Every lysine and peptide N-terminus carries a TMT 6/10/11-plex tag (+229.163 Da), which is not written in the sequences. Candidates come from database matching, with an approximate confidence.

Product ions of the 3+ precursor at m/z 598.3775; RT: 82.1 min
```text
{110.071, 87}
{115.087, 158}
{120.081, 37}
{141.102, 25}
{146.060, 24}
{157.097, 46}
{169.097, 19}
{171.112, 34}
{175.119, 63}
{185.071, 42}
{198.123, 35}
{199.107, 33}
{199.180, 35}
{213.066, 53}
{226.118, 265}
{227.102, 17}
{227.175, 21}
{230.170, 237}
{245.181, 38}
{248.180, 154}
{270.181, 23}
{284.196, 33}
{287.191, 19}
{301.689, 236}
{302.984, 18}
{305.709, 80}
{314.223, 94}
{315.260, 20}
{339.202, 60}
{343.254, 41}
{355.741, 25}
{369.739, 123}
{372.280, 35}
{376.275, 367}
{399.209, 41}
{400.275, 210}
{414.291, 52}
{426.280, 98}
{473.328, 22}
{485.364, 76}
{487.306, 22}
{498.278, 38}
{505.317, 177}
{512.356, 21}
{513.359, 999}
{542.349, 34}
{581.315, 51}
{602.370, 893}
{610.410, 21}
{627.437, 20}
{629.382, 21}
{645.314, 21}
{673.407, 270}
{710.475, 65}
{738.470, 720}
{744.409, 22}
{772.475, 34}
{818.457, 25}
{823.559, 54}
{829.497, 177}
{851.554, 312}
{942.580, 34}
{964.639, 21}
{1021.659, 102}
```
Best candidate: GLIPQLIGVAPEK, 0.80 or GLLPQLLGVAPEK, 0.20
Peak identities for the first candidate: int. AP-CO (141.102), int. GV (157.097), int. AP (169.097), int. IG (171.112), int. PQ-CO (198.123), int. PE-CO (199.107), int. LI-CO (199.180), int. PQ (226.118), int. PE (227.102), int. LI (227.175), whole tag (230.170), int. IGV (270.181), int. LIG (284.196), b1 (287.191), y3^2 (301.689), int. IPQ (339.202), a2 (372.280), y1 (376.275), b2 (400.275), a3 (485.364), y2-H2O (487.306), y2 (505.317), b3 (513.359), y3 (602.370), b4 (610.410), y4 (673.407), a5 (710.475), b5 (738.470), y5 (772.475), a6 (823.559), y6 (829.497), b6 (851.554), y7 (942.580), b7 (964.639), b8 (1021.659)

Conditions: The sample analysed here came from Equus caballus. Experimental condition: strain: Warmblood; material: gluteus medius muscle; mixed groups: myofibrillar myopathy and control horses in one TMT10 set; extract: RIPA buffer protein extract, tryptic peptides. Proteolysis was carried out with trypsin. Data acquired on Q Exactive HF.